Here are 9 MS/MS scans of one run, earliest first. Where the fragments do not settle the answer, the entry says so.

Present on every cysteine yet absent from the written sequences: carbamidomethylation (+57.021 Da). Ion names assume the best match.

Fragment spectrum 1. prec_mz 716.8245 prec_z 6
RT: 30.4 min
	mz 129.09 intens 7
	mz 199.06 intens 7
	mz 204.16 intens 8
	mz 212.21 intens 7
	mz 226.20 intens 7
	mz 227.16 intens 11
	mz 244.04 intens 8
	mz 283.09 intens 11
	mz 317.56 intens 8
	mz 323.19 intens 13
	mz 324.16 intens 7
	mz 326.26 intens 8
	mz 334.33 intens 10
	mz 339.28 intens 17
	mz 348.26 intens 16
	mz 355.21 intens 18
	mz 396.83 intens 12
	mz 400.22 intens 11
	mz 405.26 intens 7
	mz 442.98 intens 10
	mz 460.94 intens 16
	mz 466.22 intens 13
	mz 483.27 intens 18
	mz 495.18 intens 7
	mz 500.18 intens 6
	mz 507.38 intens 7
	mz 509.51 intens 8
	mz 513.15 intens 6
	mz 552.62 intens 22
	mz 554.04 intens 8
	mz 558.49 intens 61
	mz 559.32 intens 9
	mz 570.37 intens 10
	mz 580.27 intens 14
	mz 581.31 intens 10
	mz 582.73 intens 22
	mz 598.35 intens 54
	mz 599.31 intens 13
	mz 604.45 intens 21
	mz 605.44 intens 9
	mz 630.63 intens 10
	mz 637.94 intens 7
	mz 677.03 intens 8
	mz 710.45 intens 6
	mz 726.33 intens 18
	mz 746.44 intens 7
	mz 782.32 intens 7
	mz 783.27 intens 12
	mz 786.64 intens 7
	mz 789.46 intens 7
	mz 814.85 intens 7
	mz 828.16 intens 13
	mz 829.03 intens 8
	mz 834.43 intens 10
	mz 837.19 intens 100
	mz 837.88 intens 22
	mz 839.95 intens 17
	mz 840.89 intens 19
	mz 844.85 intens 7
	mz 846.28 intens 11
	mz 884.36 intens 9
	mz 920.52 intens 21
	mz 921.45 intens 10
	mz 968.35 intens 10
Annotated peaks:
129.09: y1-H2O
204.16: y2
226.20: b2-H2O
227.16: b2-NH3
244.04: b2
323.19: y3-H2O
348.26: b6^2+
396.83: b7^2+
400.22: b3
442.98: y8^2+
460.94: b8^2+
507.38: y9^2+
509.51: b9^2+
580.27: b5-H2O
598.35: b5
599.31: b5 M+1
604.45: y11^2+
637.94: b11^2+
710.45: y13^2+
837.19: y15^2+
884.36: y8
920.52: b8
921.45: b8 M+1
Ranking: {"NERPTPPQPEQQQDMPGQTEAM[Oxidation]DPRPDHGEHSYVGHGK with an M+2 precursor": "low, 55%", "NERPTPPQPEQQQDM[Oxidation]PGQTEAMDPRPDHGEHSYVGHGK with an M+2 precursor": "very low, 35%"}
The site of the modification is ambiguous.
Measured neutral mass: 4294.903 Da (M+2 peak)

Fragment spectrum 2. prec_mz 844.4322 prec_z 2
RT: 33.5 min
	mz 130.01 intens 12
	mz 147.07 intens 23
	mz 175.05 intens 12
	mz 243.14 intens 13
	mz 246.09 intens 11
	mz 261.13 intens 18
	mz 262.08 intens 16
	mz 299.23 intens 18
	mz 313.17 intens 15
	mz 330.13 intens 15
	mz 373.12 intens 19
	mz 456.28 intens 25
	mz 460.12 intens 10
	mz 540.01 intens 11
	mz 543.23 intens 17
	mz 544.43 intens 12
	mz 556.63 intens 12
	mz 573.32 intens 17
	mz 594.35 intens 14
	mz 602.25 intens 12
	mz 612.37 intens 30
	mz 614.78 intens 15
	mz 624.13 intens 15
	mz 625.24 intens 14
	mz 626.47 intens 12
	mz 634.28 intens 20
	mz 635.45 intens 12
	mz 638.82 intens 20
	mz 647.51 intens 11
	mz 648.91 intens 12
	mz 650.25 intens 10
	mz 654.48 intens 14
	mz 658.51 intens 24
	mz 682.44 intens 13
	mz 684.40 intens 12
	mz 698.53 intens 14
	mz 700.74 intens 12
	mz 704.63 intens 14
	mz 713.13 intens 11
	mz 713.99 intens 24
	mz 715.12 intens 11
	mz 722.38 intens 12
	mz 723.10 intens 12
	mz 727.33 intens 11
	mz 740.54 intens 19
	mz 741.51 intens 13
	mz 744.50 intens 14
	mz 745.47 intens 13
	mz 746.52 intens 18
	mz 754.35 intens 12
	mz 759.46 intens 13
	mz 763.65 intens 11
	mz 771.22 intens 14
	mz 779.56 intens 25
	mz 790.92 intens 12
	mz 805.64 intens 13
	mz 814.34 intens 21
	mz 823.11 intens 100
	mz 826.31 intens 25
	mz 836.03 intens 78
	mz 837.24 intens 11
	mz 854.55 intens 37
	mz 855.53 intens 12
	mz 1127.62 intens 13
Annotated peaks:
130.01: y1-NH3
147.07: y1
246.09: y2
373.12: b3
456.28: y4
460.12: b4
543.23: b5-H2O
594.35: y5-H2O
612.37: y5
614.78: y10^2+
658.51: y11^2+
722.38: y12^2+ or y6-H2O
740.54: y6
779.56: y13^2+
854.55: y7
855.53: y7 M+1
1127.62: y9
Ranking: {"[Carbamyl]-SNQSTCINQRPLVK": "fairly high, 90%"}
Theoretical neutral mass: 1686.8472 Da
Mass error: +1.6 ppm
Matched intensity: 28%
Measured neutral mass: 1686.850 Da

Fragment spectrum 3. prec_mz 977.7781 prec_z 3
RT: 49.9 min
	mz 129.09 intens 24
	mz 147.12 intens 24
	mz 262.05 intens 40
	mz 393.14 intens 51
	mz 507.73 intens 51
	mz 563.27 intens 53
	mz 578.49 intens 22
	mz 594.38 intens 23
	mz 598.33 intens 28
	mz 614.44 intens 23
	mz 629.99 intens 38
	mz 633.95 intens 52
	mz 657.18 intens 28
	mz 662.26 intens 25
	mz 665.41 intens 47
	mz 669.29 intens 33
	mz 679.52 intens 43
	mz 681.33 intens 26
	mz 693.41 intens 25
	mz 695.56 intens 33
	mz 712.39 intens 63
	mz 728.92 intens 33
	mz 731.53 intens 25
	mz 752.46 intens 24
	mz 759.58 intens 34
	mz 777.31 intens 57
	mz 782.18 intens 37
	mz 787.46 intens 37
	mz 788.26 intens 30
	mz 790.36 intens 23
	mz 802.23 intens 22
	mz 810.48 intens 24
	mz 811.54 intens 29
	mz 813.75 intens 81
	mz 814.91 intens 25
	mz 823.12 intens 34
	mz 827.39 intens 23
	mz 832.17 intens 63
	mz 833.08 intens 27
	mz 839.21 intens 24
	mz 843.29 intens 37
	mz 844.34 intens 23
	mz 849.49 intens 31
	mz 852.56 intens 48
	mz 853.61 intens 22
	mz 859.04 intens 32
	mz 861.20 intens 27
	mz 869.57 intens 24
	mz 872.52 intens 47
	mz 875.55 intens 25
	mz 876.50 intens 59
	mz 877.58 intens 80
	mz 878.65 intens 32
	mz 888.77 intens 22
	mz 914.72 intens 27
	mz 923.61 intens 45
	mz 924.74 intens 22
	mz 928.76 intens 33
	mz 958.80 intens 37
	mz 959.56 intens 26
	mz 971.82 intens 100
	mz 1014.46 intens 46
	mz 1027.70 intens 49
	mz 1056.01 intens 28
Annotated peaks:
129.09: y1-H2O
147.12: y1
262.05: y2
393.14: y3
507.73: y10^2+
563.27: y5
594.38: b11^2+
614.44: y13^2+ or y19-H2O^3+
629.99: b12^2+
712.39: b7
787.46: y16^2+
813.75: b25^3+
852.56: b16^2+
872.52: y18^2+
877.58: y9
878.65: y9 M+1
923.61: b18^2+
928.76: b28^3+
958.80: b19^2+
971.82: prec-H2O^3+
1014.46: y10
1027.70: b20^2+
1056.01: b21^2+
Ranking: {"TKGRGPDSCIDAVGCEAAAHGAADAVMDK with an M+1 precursor": "high, 99%"}
Theoretical neutral mass: 2929.3117 Da
Matched intensity: 45%
Measured neutral mass: 2930.312 Da (M+1 peak)

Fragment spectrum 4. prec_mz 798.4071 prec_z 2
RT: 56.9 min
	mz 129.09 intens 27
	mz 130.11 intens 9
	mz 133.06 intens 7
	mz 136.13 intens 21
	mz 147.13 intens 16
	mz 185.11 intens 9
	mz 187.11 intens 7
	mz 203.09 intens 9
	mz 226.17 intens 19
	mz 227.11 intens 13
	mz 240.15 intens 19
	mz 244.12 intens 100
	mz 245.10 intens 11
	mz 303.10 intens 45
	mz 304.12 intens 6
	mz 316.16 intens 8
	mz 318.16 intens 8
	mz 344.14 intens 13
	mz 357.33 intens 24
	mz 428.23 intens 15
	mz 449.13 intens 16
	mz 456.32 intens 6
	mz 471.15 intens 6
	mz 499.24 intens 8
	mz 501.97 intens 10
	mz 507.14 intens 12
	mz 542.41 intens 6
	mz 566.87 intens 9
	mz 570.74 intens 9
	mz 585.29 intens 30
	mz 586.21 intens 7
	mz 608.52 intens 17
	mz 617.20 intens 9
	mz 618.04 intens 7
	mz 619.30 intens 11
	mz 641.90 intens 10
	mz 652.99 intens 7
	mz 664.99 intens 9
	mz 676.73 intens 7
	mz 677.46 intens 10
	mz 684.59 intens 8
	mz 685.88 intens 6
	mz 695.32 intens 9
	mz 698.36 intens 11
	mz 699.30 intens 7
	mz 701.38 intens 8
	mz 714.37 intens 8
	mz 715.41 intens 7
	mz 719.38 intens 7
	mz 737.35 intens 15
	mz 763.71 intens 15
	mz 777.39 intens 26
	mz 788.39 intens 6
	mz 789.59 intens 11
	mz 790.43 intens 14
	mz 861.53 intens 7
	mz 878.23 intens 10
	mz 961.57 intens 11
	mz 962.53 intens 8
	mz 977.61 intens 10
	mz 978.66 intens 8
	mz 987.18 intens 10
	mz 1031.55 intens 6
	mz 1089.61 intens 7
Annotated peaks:
129.09: y1-H2O
136.13: immonium Y
147.13: y1
226.17: y2-H2O
244.12: y2
316.16: a3
344.14: b3
357.33: y3
456.32: y4
507.14: b4
617.20: b5-H2O
619.30: y5
701.38: y6-NH3
789.59: prec-H2O^2+
861.53: b7-NH3
878.23: b7
961.57: y8
962.53: y8 M+1
977.61: b8
978.66: b8 M+1
1089.61: y9
Ranking: {"[Carbamyl]-GENYKNEVYVLPK": "medium, 80%"}
Measured neutral mass: 1594.800 Da

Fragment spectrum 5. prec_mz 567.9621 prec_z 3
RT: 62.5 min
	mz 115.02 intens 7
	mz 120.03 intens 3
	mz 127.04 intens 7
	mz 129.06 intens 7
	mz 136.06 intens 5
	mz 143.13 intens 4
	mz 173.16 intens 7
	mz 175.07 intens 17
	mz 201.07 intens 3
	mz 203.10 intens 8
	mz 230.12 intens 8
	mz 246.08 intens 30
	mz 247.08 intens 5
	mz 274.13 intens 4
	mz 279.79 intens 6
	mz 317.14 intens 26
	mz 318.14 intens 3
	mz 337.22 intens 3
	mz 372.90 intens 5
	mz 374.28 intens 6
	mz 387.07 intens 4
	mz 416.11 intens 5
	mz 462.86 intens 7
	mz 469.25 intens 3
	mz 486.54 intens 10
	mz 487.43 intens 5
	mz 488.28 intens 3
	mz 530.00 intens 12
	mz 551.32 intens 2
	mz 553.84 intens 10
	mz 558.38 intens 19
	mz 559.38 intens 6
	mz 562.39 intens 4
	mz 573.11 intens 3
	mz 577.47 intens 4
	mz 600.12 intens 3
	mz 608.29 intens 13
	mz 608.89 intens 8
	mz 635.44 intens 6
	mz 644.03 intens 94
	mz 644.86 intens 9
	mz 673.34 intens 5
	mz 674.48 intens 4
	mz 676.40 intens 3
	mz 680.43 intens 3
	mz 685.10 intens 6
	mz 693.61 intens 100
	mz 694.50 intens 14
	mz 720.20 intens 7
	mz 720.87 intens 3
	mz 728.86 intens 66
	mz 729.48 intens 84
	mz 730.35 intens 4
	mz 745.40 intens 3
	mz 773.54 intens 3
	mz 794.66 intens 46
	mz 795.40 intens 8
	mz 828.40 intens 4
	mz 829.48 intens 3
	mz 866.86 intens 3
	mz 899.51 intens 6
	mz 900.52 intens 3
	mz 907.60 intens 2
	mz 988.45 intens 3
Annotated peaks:
115.02: b1
175.07: y1
246.08: b2 or y2
317.14: b3
337.22: y6^2+
374.28: y3
416.11: b4
486.54: y14^3+ or b14^3+
530.00: y15^3+
558.38: y5
559.38: y5 M+1
608.29: b12^2+ or y11^2+
644.03: y12^2+
673.34: y6
693.61: y13^2+
728.86: y14^2+ or b14^2+
794.66: y15^2+
988.45: y9
Ranking: {"[Carbamyl]-AMAVAARDEADALKAR": "fairly high, 90%"}
Theoretical neutral mass: 1700.8628 Da
Mass error: +1.0 ppm
Matched intensity: 60%
Measured neutral mass: 1700.864 Da

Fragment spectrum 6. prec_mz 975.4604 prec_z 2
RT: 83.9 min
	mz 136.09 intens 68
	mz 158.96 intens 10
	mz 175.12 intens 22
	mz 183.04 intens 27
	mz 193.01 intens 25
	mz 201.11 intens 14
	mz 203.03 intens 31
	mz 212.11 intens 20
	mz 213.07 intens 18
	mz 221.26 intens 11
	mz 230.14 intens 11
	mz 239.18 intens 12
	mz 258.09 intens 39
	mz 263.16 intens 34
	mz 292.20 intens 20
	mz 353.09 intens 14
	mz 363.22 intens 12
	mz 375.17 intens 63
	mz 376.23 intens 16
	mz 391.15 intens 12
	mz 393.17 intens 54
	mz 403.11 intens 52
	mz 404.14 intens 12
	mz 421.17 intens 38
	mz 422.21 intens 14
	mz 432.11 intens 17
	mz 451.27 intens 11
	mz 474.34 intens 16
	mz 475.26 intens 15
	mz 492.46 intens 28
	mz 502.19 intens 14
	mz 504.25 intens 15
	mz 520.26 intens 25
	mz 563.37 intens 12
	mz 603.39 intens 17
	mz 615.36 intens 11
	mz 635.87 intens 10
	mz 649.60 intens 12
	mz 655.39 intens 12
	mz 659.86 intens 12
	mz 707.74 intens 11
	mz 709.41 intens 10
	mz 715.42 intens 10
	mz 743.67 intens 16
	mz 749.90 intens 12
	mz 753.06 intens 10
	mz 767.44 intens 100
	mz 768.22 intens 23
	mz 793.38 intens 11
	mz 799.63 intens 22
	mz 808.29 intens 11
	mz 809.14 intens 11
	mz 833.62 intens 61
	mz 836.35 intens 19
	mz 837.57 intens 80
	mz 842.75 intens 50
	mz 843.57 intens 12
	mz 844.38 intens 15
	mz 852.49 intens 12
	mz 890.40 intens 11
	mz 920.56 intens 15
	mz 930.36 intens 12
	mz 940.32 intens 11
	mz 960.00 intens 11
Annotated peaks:
136.09: immonium Y
183.04: b2-H2O
201.11: b2
230.14: a3
258.09: b3
263.16: y2
393.17: a4
403.11: b4-H2O
404.14: b4-H2O M+1
421.17: b4
422.21: b4 M+1
502.19: b5-H2O
504.25: y5-H2O
520.26: b5
603.39: b6-H2O
793.38: y8
890.40: b9-NH3
930.36: y9
Ranking: {"EAGYVTGQTLHVN[Deamidated]GGMAML": "fairly high, 90%"}
Theoretical neutral mass: 1948.9023 Da
Mass error: +2.0 ppm
Matched intensity: 33%
Measured neutral mass: 1948.906 Da

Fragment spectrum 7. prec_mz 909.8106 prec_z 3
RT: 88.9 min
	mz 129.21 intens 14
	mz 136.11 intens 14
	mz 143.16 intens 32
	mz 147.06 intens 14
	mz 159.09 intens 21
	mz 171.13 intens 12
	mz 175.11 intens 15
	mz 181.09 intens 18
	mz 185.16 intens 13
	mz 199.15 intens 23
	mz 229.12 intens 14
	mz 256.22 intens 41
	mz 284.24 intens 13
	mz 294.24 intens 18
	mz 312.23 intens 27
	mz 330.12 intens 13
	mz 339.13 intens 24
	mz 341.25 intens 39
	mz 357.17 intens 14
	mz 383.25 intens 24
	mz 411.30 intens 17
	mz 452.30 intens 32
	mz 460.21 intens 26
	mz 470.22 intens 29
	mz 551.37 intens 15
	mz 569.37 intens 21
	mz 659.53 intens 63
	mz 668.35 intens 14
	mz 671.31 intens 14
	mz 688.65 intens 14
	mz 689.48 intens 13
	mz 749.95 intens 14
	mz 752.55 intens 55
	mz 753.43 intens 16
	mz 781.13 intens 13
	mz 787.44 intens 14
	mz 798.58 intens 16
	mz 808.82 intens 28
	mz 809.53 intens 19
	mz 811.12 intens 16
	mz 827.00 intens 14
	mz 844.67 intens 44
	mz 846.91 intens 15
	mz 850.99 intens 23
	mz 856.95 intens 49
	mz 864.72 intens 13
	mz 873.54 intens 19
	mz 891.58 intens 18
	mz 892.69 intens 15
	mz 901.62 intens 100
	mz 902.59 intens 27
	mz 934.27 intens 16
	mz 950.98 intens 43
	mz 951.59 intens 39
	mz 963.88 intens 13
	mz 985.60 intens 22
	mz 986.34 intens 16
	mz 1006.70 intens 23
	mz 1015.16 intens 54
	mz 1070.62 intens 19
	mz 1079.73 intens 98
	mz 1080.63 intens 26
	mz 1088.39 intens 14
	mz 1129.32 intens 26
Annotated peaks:
159.09: b2
175.11: y1
256.22: b3
339.13: b4-H2O
357.17: b4
452.30: b5-H2O
470.22: b5
551.37: b6-H2O
569.37: b6
659.53: y11^2+
671.31: y5-H2O or y18-H2O^3+
752.55: y13^2+
787.44: y6-NH3
808.82: y14^2+
844.67: y15^2+
856.95: y23^3+
901.62: y16^2+
950.98: y17^2+
951.59: y7
1015.16: y18^2+
1079.73: y19^2+
1129.32: y20^2+
Ranking: {"ASPTLVEQVNAIGEPGLVFDRETQR with an M+1 precursor": "high, 99%"}
Theoretical neutral mass: 2725.4035 Da
Matched intensity: 53%
Measured neutral mass: 2726.410 Da (M+1 peak)

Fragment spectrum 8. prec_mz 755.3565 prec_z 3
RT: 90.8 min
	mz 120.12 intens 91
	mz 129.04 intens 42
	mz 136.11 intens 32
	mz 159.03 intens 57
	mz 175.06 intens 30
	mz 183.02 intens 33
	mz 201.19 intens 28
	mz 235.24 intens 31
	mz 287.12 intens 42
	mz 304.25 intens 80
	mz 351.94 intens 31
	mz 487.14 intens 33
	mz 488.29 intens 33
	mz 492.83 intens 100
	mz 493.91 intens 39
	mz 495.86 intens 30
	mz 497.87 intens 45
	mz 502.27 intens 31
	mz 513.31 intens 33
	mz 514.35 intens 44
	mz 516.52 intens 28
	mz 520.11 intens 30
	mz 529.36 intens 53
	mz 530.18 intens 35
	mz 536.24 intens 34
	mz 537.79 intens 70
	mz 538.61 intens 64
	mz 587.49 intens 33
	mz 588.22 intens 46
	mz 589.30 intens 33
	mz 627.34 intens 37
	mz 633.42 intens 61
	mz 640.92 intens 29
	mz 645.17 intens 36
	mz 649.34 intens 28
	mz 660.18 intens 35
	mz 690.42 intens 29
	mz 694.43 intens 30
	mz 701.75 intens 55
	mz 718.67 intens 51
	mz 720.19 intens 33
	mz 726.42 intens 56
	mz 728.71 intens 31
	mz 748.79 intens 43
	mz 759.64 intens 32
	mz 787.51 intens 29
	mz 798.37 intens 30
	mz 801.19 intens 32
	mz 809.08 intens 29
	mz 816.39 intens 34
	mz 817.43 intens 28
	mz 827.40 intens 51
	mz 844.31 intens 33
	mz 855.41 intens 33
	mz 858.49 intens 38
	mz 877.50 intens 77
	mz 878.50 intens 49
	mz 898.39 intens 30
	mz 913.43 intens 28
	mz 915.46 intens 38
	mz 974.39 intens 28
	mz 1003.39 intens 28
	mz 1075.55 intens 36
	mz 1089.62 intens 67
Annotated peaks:
120.12: immonium F
201.19: b3^2+
304.25: b2
627.34: y5
645.17: b11^2+
726.42: y6
787.51: b6
827.40: y7
974.39: y8
1075.55: b9
1089.62: y9
Ranking: {"FRPEEQGCAVDFTVDFAFK with an M+1 precursor": "high, 99%"}
Theoretical neutral mass: 2262.0416 Da
Matched intensity: 21%
Measured neutral mass: 2263.048 Da (M+1 peak)

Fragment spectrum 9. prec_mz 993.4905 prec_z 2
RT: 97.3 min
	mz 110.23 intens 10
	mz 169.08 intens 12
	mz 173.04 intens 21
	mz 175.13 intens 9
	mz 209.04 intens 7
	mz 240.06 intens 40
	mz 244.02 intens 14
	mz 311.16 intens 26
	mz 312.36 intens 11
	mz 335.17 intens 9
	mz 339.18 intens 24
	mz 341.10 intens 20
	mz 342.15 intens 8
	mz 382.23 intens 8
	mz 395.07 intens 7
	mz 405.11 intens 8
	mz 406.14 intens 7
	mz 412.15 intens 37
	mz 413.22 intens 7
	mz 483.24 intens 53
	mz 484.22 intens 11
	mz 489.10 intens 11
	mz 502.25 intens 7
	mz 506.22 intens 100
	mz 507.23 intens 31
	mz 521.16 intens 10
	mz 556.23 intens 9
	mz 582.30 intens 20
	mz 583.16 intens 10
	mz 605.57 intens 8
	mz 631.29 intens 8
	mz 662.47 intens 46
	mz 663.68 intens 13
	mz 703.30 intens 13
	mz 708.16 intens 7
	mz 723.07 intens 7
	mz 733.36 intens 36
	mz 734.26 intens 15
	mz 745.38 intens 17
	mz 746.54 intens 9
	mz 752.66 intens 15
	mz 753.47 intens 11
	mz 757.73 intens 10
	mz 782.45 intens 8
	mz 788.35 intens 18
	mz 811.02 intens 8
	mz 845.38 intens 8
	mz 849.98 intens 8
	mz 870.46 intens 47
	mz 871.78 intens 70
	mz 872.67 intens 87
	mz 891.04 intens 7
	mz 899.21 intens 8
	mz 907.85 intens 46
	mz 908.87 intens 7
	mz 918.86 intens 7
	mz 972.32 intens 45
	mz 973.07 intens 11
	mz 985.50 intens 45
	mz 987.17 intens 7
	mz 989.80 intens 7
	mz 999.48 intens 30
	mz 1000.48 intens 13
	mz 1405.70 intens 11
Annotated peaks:
110.23: immonium H
173.04: b1
175.13: y1
244.02: b2
341.10: b3
395.07: b4-NH3
412.15: b4
413.22: b4 M+1
483.24: b5
484.22: b5 M+1
506.22: y4
507.23: y4 M+1
582.30: b6
662.47: y6
703.30: y12^2+
733.36: y7
734.26: y7 M+1
745.38: b7
746.54: b7 M+1
752.66: y13^2+
788.35: y14^2+
870.46: y8
871.78: y16^2+
907.85: y17^2+
999.48: y9
1000.48: y9 M+1
Ranking: {"[Carbamyl]-EAPAAVYELEHAGVPFSR": "fairly high, 90%"}
Theoretical neutral mass: 1984.9643 Da
Mass error: +1.1 ppm
Matched intensity: 57%
Measured neutral mass: 1984.966 Da

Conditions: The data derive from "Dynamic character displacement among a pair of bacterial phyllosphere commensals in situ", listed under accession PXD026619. The study covers Rhizobium sp. Leaf68 and Sphingomonas sp. Leaf257. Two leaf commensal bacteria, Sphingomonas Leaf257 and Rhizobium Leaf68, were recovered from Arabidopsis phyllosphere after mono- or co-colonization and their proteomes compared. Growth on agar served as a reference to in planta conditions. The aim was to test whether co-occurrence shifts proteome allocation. Cell pellets lysed in urea with sonication, reduced, alkylated, trypsin digested, C18 desalted; analysed by nanoUPLC on Orbitrap Fusion Tribrid, 3% ACN/0.1% FA resolubilization. Enzyme: trypsin. Acquisition: HCD on Orbitrap Fusion. MS2 resolution: low (0.5 m/z tolerance).